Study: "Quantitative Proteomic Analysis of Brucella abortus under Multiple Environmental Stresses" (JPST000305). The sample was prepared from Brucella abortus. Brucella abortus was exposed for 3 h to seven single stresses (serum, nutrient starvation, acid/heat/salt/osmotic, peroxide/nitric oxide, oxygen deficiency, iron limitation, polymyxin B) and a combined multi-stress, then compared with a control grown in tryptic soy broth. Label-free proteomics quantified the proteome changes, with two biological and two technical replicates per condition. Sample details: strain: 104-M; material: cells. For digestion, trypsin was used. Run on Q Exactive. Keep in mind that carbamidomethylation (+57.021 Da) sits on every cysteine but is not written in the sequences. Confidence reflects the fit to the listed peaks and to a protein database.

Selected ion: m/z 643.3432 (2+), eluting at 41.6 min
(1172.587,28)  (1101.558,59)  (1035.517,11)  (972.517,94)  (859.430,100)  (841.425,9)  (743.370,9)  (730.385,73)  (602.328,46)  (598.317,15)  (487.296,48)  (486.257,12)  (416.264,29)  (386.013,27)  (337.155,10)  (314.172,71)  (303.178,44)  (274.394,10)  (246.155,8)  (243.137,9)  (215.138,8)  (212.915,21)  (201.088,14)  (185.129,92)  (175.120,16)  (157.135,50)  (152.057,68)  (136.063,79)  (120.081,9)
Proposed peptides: {"LAELEQDAIGAR": 0.99}
PTMs: none
Chemical formula: C54H92N16O20
Calculated mass: 1284.6674 Da
Taxon: Brucella abortus
Measured neutral mass: 1284.672 Da
Residues whose order the peaks leave open: none
What each peak is: 859.43 is y8+; 972.52 is y9+; 185.13 is b2+; 730.39 is y7+; 314.17 is b3+; 1101.56 is y10+; 157.14 is a2+; 487.30 is y5+; 602.33 is y6+; 303.18 is y3+; 416.26 is y4+; 1172.59 is y11+; 175.12 is y1+; 201.09 is AE internal; 841.43 is y8-H2O+; 243.14 is EL internal; 215.14 is EL-CO internal; 246.16 is y2+